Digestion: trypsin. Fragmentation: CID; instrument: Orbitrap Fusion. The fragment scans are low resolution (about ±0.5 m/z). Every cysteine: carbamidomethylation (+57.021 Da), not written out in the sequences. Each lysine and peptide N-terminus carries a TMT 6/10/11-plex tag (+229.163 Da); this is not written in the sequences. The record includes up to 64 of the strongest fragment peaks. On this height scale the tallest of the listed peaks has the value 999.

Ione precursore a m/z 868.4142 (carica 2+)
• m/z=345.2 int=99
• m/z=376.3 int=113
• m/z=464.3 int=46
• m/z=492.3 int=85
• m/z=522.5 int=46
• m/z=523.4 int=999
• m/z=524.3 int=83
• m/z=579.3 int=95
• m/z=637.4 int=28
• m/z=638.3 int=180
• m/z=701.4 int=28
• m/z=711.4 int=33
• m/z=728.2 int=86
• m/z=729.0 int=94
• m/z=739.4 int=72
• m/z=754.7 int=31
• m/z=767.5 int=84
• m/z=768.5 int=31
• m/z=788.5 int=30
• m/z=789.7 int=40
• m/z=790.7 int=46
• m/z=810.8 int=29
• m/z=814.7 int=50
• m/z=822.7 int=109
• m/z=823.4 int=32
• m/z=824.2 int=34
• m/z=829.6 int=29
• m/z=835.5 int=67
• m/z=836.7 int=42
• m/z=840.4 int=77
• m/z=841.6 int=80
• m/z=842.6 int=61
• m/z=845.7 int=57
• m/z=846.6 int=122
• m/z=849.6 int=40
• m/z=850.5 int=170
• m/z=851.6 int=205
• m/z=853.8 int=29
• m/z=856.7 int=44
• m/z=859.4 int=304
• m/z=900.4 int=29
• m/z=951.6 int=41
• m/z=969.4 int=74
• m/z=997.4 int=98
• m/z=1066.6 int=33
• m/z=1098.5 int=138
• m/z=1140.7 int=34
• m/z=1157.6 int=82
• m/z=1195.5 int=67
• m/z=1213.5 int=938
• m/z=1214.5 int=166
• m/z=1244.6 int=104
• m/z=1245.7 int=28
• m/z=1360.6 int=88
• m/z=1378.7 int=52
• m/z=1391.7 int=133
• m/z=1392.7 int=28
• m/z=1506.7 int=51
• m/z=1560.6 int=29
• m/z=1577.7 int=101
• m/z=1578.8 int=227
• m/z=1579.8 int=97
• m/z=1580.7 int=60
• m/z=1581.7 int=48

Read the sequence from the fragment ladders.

The precursor has m/z 868.4142 and charge 2+, which gives a neutral mass of 1734.814 Da.

We read the y series from the C-terminus, starting from water plus a proton (19.018):
y1 376.3: +357.3 = K(+229.16)
y2 523.4: +147.1 = F
y3 638.3: +114.9 = D
y4 767.5: +129.2 = E
y6 997.4: +229.9 = a gap that could be D + D, or E + T, or M + V
y7 1157.6: +160.2 = C(+57.02)
y8 1244.6: +87.0 = S
y9 1391.7: +147.1 = F
From the last y ion to the whole peptide (MH+): 344.1 = D with the terminal +229.16

Reading from the N-terminal end, the b series starts at a proton (1.007):
b1 345.2: +344.2 = D with the terminal +229.16
b2 492.3: +147.1 = F
b3 579.3: +87.0 = S
b4 739.4: +160.1 = C(+57.02)
b6 969.4: +230.0 = a gap that could be D + D, or E + T, or M + V
b7 1098.5: +129.1 = E
b8 1213.5: +115.0 = D
b9 1360.6: +147.1 = F
MH+ - H2O - last b ion: 357.2 = K(+229.16)

Result: DFSC[230.0 Da]EDFK, incomplete where a mass is shown.

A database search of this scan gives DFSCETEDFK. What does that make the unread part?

The gap of 230.0 is ET, calculated 230.090.
Its calculated mass is 1734.818 Da, and the precursor gives 1734.814.

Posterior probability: 98%
Interpreted peaks: 376.3 y1 | 523.4 y2 | 638.3 y3 | 767.5 y4 | 997.4 y6 | 1157.6 y7 | 1244.6 y8 | 1391.7 y9 | 345.2 b1 | 492.3 b2 | 579.3 b3 | 739.4 b4 | 969.4 b6 | 1098.5 b7 | 1213.5 b8 | 1360.6 b9 | 951.6 b6-H2O | 1195.5 b8-H2O | 464.3 a2 | 711.4 a4 | 840.4 a5 | 859.4 parent-H2O^2+ | 524.3 y2 iso1 | 768.5 y4 iso1 | 1214.5 b8 iso1 | 1245.7 y8 iso1 | 1392.7 y9 iso1